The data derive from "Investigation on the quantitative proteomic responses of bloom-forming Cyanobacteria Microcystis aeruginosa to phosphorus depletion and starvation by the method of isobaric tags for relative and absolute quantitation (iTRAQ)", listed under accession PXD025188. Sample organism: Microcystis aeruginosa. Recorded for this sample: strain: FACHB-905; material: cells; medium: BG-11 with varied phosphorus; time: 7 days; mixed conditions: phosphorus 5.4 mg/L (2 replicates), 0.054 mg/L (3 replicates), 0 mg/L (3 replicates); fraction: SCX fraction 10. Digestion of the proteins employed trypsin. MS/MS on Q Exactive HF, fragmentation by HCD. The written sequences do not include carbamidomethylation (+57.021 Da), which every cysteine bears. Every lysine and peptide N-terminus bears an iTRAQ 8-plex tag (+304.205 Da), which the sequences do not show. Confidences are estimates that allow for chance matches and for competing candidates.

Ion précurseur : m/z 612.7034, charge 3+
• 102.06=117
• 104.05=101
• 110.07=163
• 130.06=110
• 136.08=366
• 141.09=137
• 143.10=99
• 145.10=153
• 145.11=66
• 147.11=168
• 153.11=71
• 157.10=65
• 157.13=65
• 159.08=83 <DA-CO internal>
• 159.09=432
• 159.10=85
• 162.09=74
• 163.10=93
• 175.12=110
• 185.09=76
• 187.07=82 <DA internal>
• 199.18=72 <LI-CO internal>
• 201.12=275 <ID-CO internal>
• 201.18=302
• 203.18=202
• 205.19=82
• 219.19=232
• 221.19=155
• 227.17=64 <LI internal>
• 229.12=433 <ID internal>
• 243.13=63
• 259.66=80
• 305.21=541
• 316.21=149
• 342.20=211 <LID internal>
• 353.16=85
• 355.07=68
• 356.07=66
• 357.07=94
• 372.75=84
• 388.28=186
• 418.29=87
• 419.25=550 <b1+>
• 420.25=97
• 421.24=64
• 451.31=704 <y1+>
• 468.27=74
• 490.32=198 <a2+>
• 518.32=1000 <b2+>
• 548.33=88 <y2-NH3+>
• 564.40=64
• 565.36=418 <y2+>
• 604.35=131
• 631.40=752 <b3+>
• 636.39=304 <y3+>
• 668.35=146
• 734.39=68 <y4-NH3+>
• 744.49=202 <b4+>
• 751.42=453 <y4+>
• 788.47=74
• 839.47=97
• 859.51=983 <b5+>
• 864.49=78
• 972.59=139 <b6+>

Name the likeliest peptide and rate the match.
- NVLIDLLDANK - 0.99

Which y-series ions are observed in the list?
y1, y2, y3 and y4.

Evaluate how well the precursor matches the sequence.
Error -5.1 ppm vs. calculated m/z 612.7065.

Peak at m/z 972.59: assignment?
Identity of m/z 972.59: b6+ - the first 6 residues (NVLIDL), charge 1+.